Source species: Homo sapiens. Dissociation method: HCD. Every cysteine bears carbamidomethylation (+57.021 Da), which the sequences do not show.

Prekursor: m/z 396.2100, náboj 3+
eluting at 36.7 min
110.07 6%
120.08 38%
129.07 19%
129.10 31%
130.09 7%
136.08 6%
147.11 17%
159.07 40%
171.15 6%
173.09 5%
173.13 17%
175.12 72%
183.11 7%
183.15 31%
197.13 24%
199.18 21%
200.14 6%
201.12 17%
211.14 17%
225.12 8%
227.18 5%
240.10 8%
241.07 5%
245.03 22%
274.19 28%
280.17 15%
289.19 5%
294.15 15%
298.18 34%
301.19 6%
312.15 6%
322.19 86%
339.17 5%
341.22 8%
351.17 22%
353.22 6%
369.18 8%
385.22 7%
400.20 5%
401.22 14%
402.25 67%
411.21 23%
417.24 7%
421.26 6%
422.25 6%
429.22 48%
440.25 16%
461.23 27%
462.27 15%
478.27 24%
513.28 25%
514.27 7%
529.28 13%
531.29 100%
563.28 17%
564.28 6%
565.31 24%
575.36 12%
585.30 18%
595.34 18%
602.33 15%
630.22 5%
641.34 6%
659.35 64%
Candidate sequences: {"PISMVGAEQVR": "fairly high, 90%"}
Mods: none; Elemental formula: C50H87N15O16S; Mass error: -7.9 ppm; Bond coverage: 9 of 10; Observed mass: 1185.608 Da; Order not shown by the fragments: P1-I2
Fragment annotation:
  129.07 int(GA)
  173.13 int(IS-CO)
  175.12 y1
  183.11 int(IS-H2O)
  183.15 a2
  201.12 int(IS)
  211.14 b2
  274.19 y2
  280.17 b3-H2O
  298.18 b3
  385.22 y3-NH3
  401.22 a4
  402.25 y3
  411.21 b4-H2O
  429.22 b4
  513.28 y4-H2O
  531.29 y4
  585.30 b6
  602.33 y5
  641.34 y6-H2O
  659.35 y6